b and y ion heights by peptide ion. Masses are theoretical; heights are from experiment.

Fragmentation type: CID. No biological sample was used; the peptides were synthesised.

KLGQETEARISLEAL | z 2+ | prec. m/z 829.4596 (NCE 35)
242.186 | 20 b2 / 299.208 | 20 b3 / 401.245 | 30 y7++ / 427.266 | 20 b4
429.222 | 30 b8++ / 436.764 | 10 y8++ / 445.266 | 20 y4 / 507.272 | 30 b9++
532.298 | 20 y5 / 551.809 | 30 y10++ / 556.309 | 50 b5 / 563.814 | 20 b10++
607.330 | 110 b11++ / 616.330 | 20 y11++ / 645.382 | 30 y6 / 657.357 | 70 b6
663.872 | 190 b12++ / 680.359 | 100 y12++ / 708.870 | 40 y13++ / 728.394 | 999 b13++
763.912 | 909 b14++ / 765.412 | 220 y14++ / 786.399 | 230 b7 / 801.483 | 200 y7
857.436 | 50 b8 / 872.520 | 330 y8 / 1001.563 | 110 y9 / 1013.537 | 80 b9
1102.610 | 280 y10 / 1126.621 | 100 b10 / 1213.654 | 70 b11 / 1231.653 | 190 y11
1326.738 | 50 b12 / 1359.711 | 40 y12 / 1416.733 | 370 y13 / 1455.780 | 20 b13
1529.817 | 180 y14

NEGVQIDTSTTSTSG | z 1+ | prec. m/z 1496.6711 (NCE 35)
452.199 | 102 y5 / 528.241 | 26 b5 / 553.246 | 166 y6 / 640.278 | 64 y7
641.325 | 346 b6 / 741.326 | 192 y8 / 756.352 | 628 b7 / 856.353 | 295 y9
857.400 | 474 b8 / 944.432 | 871 b9 / 969.437 | 333 y10 / 1045.480 | 461 b10
1097.496 | 935 y11 / 1146.527 | 999 b11 / 1196.564 | 51 y12 / 1233.559 | 640 b12
1253.586 | 333 y13 / 1334.607 | 794 b13 / 1382.628 | 166 y14 / 1421.639 | 692 b14

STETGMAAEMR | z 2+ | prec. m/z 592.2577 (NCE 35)
175.119 | 50 y1 / 189.087 | 50 b2 / 289.142 | 20 y5++ / 306.159 | 270 y2
318.130 | 90 b3 / 354.662 | 20 y6++ / 383.173 | 50 y7++ / 419.177 | 260 b4
433.697 | 20 y8++ / 435.202 | 450 y3 / 476.199 | 100 b5 / 498.218 | 220 y9++
506.239 | 669 y4 / 548.742 | 160 y10++ / 577.276 | 939 y5 / 607.239 | 190 b6
678.276 | 260 b7 / 708.317 | 390 y6 / 749.313 | 689 b8 / 765.338 | 999 y7
866.386 | 729 y8 / 878.356 | 170 b9 / 995.428 | 230 y9 / 1009.396 | 90 b10

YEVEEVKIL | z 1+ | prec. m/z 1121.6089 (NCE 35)
373.281 | 20 y3 / 392.182 | 40 b3 / 472.349 | 20 y4 / 521.224 | 40 b4
650.267 | 120 b5 / 730.435 | 10 y6 / 749.335 | 250 b6 / 829.503 | 30 y7
877.430 | 100 b7 / 990.514 | 999 b8

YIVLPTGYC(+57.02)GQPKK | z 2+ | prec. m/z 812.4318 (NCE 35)
277.155 | 150 b2 / 372.261 | 40 y3 / 376.223 | 220 b3 / 489.307 | 60 b4
557.341 | 10 y5 / 568.282 | 160 y10++ / 624.824 | 180 y11++ / 674.358 | 150 y12++
717.371 | 30 y6 / 880.435 | 30 y7 / 907.492 | 10 b8 / 937.456 | 40 y8
1038.504 | 40 y9 / 1135.556 | 999 y10 / 1248.641 | 100 y11 / 1252.603 | 60 b11
1347.709 | 60 y12 / 1477.751 | 10 b13

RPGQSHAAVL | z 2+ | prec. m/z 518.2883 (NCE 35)
231.170 | 20 y2 / 254.161 | 20 b2 / 332.170 | 50 b6++ / 367.688 | 210 b7++
403.207 | 899 b8++ / 439.241 | 270 b4 / 452.741 | 999 b9++ / 663.332 | 40 b6
734.369 | 40 b7 / 782.416 | 10 y8 / 805.406 | 60 b8

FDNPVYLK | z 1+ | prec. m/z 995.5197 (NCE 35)
377.146 | 40 b3 / 423.260 | 270 y3 / 474.198 | 120 b4 / 522.329 | 30 y4
573.267 | 100 b5 / 619.381 | 410 y5 / 733.424 | 999 y6 / 736.330 | 280 b6
848.451 | 20 y7 / 849.414 | 320 b7

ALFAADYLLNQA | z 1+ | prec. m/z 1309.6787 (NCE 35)
558.325 | 20 y5 / 589.298 | 20 b6 / 721.388 | 50 y6 / 752.361 | 110 b7
836.415 | 20 y7 / 865.445 | 380 b8 / 907.452 | 80 y8 / 978.489 | 549 y9
1092.572 | 260 b10 / 1125.557 | 40 y10 / 1220.631 | 999 b11 / 1238.642 | 10 y11

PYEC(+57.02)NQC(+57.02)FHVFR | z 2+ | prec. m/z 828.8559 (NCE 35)
261.123 | 77 b2 / 322.187 | 192 y2 / 390.166 | 115 b3 / 421.256 | 269 y3
497.240 | 115 y7++ / 550.197 | 269 b4 / 554.261 | 77 y8++ / 558.315 | 384 y4
618.732 | 115 b9++ / 634.277 | 307 y9++ / 664.240 | 384 b5 / 668.266 | 77 b10++
698.798 | 960 y10++ / 705.383 | 269 y5 / 741.800 | 269 b11++ / 780.330 | 615 y11++
792.298 | 999 b6 / 865.414 | 500 y6 / 952.329 | 77 b7 / 993.472 | 230 y7
1099.397 | 38 b8 / 1107.515 | 461 y8 / 1236.456 | 115 b9 / 1267.546 | 192 y9
1335.525 | 307 b10 / 1396.589 | 77 y10 / 1482.593 | 115 b11

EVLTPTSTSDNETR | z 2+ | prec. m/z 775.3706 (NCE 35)
229.118 | 20 b2 / 276.167 | 20 y2 / 342.202 | 30 b3 / 443.250 | 120 b4
519.252 | 20 y4 / 554.249 | 270 y10++ / 604.773 | 150 y11++ / 634.279 | 30 y5
641.350 | 10 b6 / 661.315 | 110 y12++ / 710.849 | 20 y13++ / 721.311 | 70 y6
728.383 | 10 b7 / 822.359 | 60 y7 / 829.430 | 10 b8 / 909.391 | 70 y8
1010.439 | 20 y9 / 1107.491 | 999 y10 / 1208.539 | 160 y11 / 1274.575 | 10 b12
1321.623 | 30 y12